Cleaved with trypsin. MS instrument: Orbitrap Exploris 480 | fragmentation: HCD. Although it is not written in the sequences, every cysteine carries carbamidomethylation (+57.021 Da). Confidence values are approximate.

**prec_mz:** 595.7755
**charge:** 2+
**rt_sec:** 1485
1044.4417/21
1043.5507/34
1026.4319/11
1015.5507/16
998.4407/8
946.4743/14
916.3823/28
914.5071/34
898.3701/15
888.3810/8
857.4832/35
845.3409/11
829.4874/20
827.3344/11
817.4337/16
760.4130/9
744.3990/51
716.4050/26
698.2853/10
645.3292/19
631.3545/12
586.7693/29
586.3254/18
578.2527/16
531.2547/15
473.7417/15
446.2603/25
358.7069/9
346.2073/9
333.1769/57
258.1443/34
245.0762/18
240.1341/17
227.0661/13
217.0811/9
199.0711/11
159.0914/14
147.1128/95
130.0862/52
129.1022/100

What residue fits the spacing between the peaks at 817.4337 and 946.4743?
A gap of 129.0406 fits glutamate (E), residue mass 129.0426.

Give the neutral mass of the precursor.
Result 1189.536 Da; calc: (m/z − 1.00728) × 2.

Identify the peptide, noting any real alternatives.
EDEWREAQK
Certainty: high

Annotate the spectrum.
ion	m/z
y1-18	129.1022
y1	147.1128
y1-17	130.0862
y2-17	258.1443
parent-18(2+)	586.7693
b7	916.3823
b8	1044.4417
b2	245.0762
y6	817.4337
y8(2+)	531.2547
b7-18	898.3701
y7(2+)	473.7417
W immonium	159.0914
y7	946.4743
b2-18	227.0661
y5	631.3545
b8-18	1026.4319
b6-18	827.3344
b6	845.3409
b5-18	698.2853
a2	217.0811
y3	346.2073
a7	888.3810

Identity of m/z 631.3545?
The ion y5 accounts for m/z 631.3545: the last 5 residues (REAQK), charge 1+.

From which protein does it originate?
Paired amphipathic helix protein Sin3b (LOC113504319, A0A7E5WQC9), residues 830 to 838; it is shared, with other genes numbering 1.

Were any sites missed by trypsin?
Uncut after R5; total 1.

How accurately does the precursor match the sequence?
m/z (calc) = 595.7755; error = +0.1 ppm.